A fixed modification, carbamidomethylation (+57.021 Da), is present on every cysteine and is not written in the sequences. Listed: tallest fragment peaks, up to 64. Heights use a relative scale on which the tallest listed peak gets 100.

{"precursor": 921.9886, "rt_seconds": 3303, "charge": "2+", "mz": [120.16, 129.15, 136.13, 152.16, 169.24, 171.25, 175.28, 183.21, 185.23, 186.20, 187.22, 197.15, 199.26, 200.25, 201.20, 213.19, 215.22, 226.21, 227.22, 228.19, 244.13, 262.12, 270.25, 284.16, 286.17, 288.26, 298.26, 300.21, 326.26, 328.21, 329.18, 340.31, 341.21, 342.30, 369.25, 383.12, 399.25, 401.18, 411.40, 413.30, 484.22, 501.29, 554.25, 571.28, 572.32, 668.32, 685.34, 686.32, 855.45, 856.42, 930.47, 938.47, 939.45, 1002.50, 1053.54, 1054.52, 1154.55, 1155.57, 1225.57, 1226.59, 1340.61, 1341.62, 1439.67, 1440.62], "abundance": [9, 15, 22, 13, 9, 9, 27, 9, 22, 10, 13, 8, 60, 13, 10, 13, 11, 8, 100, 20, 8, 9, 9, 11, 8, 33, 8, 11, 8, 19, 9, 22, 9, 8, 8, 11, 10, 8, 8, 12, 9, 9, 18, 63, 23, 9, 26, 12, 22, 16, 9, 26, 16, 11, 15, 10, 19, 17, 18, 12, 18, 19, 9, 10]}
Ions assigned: 288.26 (y_2); 571.28 (y_5); 685.34 (y_6); 855.45 (y_8); 1002.50 (y_9); 227.22 (b_2); 340.31 (b_3); 270.25 (y_2-H2O); 399.25 (y_3-H2O); 668.32 (y_6-NH3); 199.26 (a_2); 411.40 (a_4); 554.25 (b_5 or y_5-NH3); 572.32 (y_5 isotope); 686.32 (y_6 isotope)
Assignment: LLIVDATDM[+15.9949]GLNPGEIR
Posterior probability: 0.99
Modified residues: oxidation on M9
Formula: C79H135N21O27S
Calculated mass: 1841.9557 Da
Share of listed intensity explained: 41%
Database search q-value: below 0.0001

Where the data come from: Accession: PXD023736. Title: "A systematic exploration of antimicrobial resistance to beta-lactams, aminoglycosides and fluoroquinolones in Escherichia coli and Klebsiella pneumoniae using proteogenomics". Source organism: Escherichia coli. Experimental condition: material: cell pellet; medium: Mueller-Hinton II broth; time: overnight culture. enzyme=trypsin. Instrument used: Orbitrap Fusion Lumos. Fragmentation used: HCD. Fragments were measured at unit resolution, so match them within 0.5 m/z.